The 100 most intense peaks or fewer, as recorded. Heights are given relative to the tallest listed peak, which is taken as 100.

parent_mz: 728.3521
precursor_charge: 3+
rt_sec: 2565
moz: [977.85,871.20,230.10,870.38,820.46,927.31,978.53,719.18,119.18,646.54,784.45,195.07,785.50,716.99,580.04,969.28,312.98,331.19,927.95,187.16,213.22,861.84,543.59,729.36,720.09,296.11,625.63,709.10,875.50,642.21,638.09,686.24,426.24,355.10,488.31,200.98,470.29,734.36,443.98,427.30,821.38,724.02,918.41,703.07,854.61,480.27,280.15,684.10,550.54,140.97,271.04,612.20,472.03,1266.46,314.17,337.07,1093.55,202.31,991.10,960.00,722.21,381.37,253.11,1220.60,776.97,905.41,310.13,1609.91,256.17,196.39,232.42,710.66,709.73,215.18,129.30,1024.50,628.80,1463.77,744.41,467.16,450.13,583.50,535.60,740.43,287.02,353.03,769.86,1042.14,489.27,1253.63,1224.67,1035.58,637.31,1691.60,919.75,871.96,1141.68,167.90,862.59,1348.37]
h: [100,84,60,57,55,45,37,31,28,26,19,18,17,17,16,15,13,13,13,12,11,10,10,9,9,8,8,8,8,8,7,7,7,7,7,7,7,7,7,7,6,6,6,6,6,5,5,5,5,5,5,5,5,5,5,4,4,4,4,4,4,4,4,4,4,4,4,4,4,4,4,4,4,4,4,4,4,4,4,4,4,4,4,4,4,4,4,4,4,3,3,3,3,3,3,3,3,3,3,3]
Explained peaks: 488.31 -> y5, 580.04 -> y11(2+), 637.31 -> y12(2+) +D, 719.18 -> y13(2+) +Y, 870.38 -> y16(2+) +TAM, 927.31 -> y17(2+) +L, 977.85 -> y18(2+) +T, 230.10 -> b2 +TQ, 331.19 -> b3 +T, 684.10 -> b12(2+), 470.29 -> y5-H2O, 969.28 -> y18-NH3(2+), 213.22 -> b2-NH3, 312.98 -> b3-H2O, 426.24 -> b4-H2O, 861.84 -> y16-H2O(2+) or y16-NH3(2+)
Putative peptide: TQTLTAMYDNRAEAEAAQAK [confident, 99%]
Modifications: none
Molecular formula: C90H147N27O34S
Calculated mass: 2182.0324 Da
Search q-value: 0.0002
Neutral mass: 2182.034 Da
Stretches of unproven order: T1-Q2, T5-M7, N10-A12, E13-E15, A16-K20

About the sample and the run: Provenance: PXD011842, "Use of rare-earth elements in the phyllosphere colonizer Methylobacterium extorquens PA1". The material is from Methylorubrum extorquens PA1. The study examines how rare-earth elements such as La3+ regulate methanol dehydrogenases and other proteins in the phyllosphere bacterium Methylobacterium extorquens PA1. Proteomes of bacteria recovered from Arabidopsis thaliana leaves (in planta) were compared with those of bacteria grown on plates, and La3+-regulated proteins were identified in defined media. Conditions of this sample: strain: PA1; material: bacterial cells; setting: in planta (Arabidopsis thaliana phyllosphere). Enzyme: trypsin. Peptides were fragmented with HCD and the spectra were recorded on Orbitrap Fusion. Fragments were measured at unit resolution, so match them within 0.5 m/z.